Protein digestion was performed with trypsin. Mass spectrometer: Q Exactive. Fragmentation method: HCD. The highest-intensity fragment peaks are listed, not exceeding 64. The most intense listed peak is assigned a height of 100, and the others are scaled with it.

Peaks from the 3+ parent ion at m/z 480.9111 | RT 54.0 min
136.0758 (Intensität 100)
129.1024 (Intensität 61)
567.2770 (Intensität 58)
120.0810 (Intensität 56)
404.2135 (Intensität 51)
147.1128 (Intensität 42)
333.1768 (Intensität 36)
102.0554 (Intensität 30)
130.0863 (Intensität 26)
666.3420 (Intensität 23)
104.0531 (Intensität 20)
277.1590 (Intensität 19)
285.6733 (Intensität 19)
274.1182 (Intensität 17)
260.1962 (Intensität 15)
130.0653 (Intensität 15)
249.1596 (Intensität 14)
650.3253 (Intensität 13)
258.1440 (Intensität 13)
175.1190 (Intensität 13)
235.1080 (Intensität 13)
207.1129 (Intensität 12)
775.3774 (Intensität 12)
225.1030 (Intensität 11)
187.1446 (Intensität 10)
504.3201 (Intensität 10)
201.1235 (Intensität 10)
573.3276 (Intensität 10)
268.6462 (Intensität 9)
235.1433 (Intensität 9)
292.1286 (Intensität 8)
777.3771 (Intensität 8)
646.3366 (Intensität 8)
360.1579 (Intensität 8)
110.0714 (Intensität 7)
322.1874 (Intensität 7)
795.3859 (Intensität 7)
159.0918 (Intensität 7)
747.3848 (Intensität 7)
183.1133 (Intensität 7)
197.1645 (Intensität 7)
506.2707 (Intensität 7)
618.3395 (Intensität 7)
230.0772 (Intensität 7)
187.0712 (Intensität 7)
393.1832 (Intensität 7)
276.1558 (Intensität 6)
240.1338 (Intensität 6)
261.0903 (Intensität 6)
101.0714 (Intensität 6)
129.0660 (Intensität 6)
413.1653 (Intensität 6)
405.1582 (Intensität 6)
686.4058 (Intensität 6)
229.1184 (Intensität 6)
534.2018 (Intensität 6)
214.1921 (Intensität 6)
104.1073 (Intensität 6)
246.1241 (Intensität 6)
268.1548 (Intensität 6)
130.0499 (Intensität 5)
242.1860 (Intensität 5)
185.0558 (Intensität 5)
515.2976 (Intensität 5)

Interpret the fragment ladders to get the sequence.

The precursor's neutral mass is 1439.711 Da, given m/z 480.9111 and charge 3+.

Series: y; read from: C-terminus; start: water plus a proton (19.018):
y1 147.1128: +128.0950 = K
y2 276.1558: +129.0430 = E
y3 333.1768: +57.0210 = G
y4 404.2135: +71.0367 = A
y5 567.2770: +163.0635 = Y
y6 666.3420: +99.0650 = V
y7 795.3859: +129.0439 = E
Last y ion to MH+: 645.33 = a gap of unknown composition

b ladder, starting at 1.007 for a proton, read from the N-terminus:
b2 242.1860: +241.1787 = a gap (could be K + L/I, in either order)
b4 515.2976: +273.1116 = a gap (could be C(+57.02) + L/I, or S + W, in either order)
b5 646.3366: +131.0390 = M
b6 775.3774: +129.0408 = E

So far the sequence reads [gap 241.1787][gap 273.1116]MEVYAGEK, with masses in place of the unread parts.

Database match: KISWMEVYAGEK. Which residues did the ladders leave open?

KI weighs 241.179, for the gap of 241.1787.
SW weighs 273.111, for the gap of 273.1116.
Whole peptide: calculated 1439.712 Da, measured 1439.711.

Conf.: 0.99
Annotation:
internal-AG-CO: 101.0714
imm E: 102.0554
imm M: 104.0531
internal-AG: 129.0660
y1-H2O: 129.1024
y1-NH3: 130.0863
imm Y: 136.0758
y1: 147.1128
imm W: 159.0918
internal-IS-H2O: 183.1133
internal-GE: 187.0712
internal-IS: 201.1235
internal-YA-CO: 207.1129
a2: 214.1921
internal-EV: 229.1184
internal-YA: 235.1080
b2: 242.1860
internal-SW-CO: 246.1241
y2-H2O: 258.1440
internal-ME: 261.0903
internal-SW: 274.1182
y2: 276.1558
internal-YAG: 292.1286
y3: 333.1768
internal-MEV: 360.1579
y4: 404.2135
internal-SWM: 405.1582
b4: 515.2976
internal-SWME: 534.2018
y5: 567.2770
a5: 618.3395
b5: 646.3366
y6: 666.3420
a6: 747.3848
b6: 775.3774
y7-H2O: 777.3771
y7: 795.3859